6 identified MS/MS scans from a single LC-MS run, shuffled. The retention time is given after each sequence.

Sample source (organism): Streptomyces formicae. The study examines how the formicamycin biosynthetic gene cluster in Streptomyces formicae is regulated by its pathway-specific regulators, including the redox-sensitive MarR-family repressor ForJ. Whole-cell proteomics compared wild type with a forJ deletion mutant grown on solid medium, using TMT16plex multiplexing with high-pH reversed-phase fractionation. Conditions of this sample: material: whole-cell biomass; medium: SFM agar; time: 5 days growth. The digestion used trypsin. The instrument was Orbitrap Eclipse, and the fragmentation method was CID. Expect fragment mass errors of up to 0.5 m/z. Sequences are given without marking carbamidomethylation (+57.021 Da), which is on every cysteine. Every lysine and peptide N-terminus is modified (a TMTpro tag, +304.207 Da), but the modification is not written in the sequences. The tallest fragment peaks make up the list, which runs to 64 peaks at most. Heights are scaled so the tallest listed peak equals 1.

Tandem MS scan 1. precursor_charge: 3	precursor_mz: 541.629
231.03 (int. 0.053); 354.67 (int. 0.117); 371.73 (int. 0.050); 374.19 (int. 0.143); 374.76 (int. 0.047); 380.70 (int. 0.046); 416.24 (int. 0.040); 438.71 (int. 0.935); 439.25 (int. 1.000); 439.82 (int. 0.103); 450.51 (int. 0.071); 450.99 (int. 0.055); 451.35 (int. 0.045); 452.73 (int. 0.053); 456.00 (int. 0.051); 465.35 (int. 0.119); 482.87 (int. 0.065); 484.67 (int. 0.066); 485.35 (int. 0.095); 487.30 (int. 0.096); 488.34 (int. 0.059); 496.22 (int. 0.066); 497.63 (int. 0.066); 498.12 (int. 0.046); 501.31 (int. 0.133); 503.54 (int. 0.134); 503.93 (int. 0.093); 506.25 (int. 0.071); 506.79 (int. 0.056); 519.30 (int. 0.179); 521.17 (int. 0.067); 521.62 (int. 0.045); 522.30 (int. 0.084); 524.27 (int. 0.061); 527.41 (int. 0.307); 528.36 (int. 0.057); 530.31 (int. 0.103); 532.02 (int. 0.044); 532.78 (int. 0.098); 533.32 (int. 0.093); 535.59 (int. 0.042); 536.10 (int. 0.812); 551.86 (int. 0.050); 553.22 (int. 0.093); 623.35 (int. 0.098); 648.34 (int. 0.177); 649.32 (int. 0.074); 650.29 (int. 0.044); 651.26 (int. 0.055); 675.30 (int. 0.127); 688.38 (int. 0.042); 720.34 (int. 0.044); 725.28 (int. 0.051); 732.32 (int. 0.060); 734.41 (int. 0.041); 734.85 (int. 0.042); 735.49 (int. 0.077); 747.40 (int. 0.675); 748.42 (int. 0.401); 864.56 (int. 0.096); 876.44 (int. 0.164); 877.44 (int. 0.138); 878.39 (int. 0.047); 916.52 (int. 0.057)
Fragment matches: 416.24 is y3 +QLR; 487.30 is y4 +A; 876.44 is y7 +PEY; 438.71 is y7²⁺; 533.32 is b2 +VE; 648.34 is b3 +D; 747.40 is b4 +V; 374.19 is b4²⁺; 649.32 is b3+i; 748.42 is b4+i
Hits:
1) VEDVPEYAQLR | 99%
tR = 65.7 min

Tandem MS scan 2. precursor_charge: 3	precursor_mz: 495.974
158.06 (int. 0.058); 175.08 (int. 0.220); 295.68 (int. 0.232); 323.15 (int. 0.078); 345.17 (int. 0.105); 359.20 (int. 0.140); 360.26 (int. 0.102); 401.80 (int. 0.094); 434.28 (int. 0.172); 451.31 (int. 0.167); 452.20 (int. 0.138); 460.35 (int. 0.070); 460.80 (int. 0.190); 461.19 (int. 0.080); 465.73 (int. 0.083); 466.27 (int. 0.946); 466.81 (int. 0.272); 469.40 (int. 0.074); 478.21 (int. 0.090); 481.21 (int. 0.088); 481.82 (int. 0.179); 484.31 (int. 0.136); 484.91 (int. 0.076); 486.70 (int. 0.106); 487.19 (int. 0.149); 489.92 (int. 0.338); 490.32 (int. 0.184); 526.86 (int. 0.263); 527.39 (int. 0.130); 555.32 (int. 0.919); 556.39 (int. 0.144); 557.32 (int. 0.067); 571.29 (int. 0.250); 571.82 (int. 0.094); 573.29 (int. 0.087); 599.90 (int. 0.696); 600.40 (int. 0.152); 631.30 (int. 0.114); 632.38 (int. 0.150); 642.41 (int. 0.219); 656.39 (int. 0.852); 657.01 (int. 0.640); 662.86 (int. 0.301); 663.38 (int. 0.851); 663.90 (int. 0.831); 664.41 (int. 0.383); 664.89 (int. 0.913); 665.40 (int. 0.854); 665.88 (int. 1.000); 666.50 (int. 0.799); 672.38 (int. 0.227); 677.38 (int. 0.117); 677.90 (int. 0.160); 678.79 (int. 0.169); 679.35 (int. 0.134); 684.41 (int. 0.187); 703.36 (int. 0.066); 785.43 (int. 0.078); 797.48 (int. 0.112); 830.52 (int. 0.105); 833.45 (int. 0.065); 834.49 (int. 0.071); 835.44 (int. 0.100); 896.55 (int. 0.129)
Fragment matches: 175.08 is y1 +R; 345.17 is y3 +GL; 555.32 is y5 +PL; 684.41 is y6 +E; 797.48 is y7 +I; 896.55 is y8 +V; 526.86 is y9²⁺ +R; 434.28 is b1 +E; 295.68 is b2²⁺ +R; 401.80 is b4²⁺ +VI; 466.27 is b5²⁺ +E; 571.29 is b7²⁺ +PL; 599.90 is b8²⁺ +G; 656.39 is b9²⁺ +L; 158.06 is y1-NH3; 573.29 is b2-NH3; 672.38 is b3-NH3; 785.43 is b4-NH3; 489.92 is p-H2O³⁺; 556.39 is y5+i
Hits:
1) ERVIEPLGLR | 99%
tR = 62.8 min

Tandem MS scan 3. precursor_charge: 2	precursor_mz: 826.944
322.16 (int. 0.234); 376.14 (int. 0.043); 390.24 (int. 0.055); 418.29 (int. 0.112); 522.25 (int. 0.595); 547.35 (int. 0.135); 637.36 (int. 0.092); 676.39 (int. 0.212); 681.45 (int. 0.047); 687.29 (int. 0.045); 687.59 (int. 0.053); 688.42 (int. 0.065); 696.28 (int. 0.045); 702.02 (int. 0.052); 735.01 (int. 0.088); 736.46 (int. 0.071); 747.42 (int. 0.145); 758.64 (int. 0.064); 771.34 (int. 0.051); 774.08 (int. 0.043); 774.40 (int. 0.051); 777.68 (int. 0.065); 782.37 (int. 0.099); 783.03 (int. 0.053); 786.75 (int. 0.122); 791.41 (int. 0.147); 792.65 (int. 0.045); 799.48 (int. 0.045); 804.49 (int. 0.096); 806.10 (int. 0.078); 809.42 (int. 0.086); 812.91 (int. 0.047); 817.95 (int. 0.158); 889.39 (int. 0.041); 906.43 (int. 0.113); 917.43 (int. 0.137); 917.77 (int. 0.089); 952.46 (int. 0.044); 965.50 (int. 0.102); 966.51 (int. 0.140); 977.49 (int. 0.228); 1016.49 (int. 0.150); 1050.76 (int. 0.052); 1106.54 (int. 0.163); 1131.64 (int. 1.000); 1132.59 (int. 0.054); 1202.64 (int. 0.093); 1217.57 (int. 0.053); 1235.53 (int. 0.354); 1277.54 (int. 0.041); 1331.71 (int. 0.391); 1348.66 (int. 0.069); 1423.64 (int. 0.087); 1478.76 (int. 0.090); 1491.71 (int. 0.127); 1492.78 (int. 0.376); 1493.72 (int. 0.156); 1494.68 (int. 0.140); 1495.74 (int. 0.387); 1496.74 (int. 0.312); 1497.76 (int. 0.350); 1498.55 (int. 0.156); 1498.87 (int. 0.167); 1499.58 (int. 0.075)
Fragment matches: 322.16 is y2 +FR; 522.25 is y4 +AE; 637.36 is y5 +D; 736.46 is y6 +V; 906.43 is y8 +GL; 977.49 is y9 +A; 1106.54 is y10 +E; 1235.53 is y11 +E; 418.29 is b1 +L; 547.35 is b2 +E; 676.39 is b3 +E; 747.42 is b4 +A; 804.49 is b5 +G; 917.43 is b6 +L; 1016.49 is b7 +V; 1131.64 is b8 +D; 1202.64 is b9 +A; 1331.71 is b10 +E; 1478.76 is b11 +F; 889.39 is y8-NH3; 1217.57 is y11-H2O; 390.24 is a1; 817.95 is p-H2O²⁺; 1132.59 is b8+i
Hits:
1) LEEAGLVDAEFR | 99%
tR = 77.5 min

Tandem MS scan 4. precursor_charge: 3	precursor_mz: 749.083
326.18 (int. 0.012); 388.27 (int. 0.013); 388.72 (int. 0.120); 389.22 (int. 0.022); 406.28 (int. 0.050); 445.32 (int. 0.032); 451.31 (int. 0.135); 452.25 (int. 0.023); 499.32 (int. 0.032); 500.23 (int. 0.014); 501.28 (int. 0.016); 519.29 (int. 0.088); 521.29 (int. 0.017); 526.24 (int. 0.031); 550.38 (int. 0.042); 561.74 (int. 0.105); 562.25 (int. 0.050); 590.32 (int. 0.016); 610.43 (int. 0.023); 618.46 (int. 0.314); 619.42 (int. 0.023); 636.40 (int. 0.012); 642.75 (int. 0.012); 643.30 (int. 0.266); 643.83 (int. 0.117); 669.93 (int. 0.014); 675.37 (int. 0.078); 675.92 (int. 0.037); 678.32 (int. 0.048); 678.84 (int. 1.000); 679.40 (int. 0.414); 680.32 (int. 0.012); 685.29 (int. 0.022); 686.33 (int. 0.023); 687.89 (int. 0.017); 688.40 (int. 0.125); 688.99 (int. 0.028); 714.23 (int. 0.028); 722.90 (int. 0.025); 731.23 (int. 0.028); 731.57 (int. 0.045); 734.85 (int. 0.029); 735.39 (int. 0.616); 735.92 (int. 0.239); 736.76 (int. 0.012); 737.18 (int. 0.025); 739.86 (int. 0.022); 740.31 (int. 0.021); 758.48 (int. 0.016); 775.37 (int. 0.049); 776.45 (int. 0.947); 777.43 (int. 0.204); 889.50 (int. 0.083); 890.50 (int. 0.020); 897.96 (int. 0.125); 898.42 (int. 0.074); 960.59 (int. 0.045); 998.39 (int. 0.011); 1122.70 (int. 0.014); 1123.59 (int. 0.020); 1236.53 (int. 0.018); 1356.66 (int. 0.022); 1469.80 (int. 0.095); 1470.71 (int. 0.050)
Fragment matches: 451.31 is y1 +K; 550.38 is y2 +V; 679.40 is y3 +E; 776.45 is y4 +P; 388.72 is y4²⁺; 889.50 is y5 +L; 960.59 is y6 +A; 610.43 is b3 +ASF; 526.24 is b8²⁺; 561.74 is b9²⁺ +A; 643.30 is b10²⁺ +Y; 1356.66 is b11 +A; 678.84 is b11²⁺; 1469.80 is b12 +L; 735.39 is b12²⁺; 897.96 is b15²⁺ +PEV; 452.25 is y1+i; 680.32 is y3+i; 777.43 is y4+i; 890.50 is y5+i; 1470.71 is b12+i
Hits:
1) ASFPSADAAYALPEVK | 99%
tR = 81.7 min

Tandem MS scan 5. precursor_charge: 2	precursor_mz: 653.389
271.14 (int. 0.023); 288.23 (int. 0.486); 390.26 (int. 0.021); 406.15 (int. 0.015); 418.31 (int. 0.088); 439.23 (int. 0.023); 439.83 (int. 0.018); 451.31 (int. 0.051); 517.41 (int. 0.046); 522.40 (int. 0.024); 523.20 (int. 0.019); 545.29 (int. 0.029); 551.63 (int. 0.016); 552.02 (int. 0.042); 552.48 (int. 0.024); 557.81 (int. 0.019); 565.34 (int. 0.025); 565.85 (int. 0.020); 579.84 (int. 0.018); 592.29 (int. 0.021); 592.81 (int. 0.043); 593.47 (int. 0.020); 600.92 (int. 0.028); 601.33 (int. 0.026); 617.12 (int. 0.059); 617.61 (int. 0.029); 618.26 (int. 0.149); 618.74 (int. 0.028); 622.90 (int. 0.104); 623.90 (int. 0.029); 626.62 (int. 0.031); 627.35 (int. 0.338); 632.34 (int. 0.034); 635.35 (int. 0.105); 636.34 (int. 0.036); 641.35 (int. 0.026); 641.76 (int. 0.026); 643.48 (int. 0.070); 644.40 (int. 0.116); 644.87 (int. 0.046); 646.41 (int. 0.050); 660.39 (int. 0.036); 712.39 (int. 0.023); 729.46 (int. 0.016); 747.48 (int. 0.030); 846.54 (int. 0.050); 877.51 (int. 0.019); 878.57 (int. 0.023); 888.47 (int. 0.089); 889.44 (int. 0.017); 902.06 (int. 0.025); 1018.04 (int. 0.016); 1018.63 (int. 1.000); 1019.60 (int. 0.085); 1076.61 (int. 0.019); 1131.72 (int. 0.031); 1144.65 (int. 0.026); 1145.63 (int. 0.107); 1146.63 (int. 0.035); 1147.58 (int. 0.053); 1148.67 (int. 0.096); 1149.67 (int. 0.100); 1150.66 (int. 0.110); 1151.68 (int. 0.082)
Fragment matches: 288.23 is y2 +LR; 660.39 is y6; 888.47 is y8 +VE; 418.31 is b1 +L; 517.41 is b2 +V; 646.41 is b3 +E; 747.48 is b4 +T; 846.54 is b5 +V; 1018.63 is b7 +GD; 1131.72 is b8 +L; 729.46 is b4-H2O; 390.26 is a1; 644.40 is p-H2O²⁺; 889.44 is y8+i; 1019.60 is b7+i
Hits:
1) LVETVGDLR | 99%
tR = 72.1 min

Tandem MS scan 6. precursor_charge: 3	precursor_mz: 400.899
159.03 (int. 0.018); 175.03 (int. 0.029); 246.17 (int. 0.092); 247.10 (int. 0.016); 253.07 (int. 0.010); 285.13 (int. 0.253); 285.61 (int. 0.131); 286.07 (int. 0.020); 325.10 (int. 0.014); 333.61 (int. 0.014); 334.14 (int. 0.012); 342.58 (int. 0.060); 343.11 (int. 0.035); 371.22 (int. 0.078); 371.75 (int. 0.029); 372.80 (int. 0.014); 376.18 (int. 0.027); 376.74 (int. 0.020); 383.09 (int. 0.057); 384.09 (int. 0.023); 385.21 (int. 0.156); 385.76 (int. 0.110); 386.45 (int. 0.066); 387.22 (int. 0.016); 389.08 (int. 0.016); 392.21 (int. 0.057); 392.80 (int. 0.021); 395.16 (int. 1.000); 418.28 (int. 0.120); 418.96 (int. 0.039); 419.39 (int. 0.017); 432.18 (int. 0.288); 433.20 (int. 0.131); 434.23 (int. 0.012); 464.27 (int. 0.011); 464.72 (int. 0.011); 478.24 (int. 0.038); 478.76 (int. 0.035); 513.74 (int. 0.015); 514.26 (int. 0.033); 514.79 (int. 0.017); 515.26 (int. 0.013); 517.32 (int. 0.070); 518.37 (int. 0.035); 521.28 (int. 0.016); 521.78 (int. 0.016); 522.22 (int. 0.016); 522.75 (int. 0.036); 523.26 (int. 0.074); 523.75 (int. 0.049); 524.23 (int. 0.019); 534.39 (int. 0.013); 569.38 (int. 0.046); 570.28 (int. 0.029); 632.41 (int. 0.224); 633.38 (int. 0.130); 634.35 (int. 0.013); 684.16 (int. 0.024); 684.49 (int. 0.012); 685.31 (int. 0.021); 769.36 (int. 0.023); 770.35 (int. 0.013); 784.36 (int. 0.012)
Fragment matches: 175.03 is y1 +R; 246.17 is y2 +A; 432.18 is y3 +W; 569.38 is y4 +H; 285.13 is y4²⁺; 342.58 is y5²⁺ +D; 392.21 is y6²⁺ +V; 418.28 is b1 +L; 517.32 is b2 +V; 632.41 is b3 +D; 769.36 is b4 +H; 385.21 is b4²⁺; 478.24 is b5²⁺ +W; 395.16 is p-H2O³⁺; 770.35 is b4+i
Hits:
1) LVDHWAR | 99%
tR = 57.8 min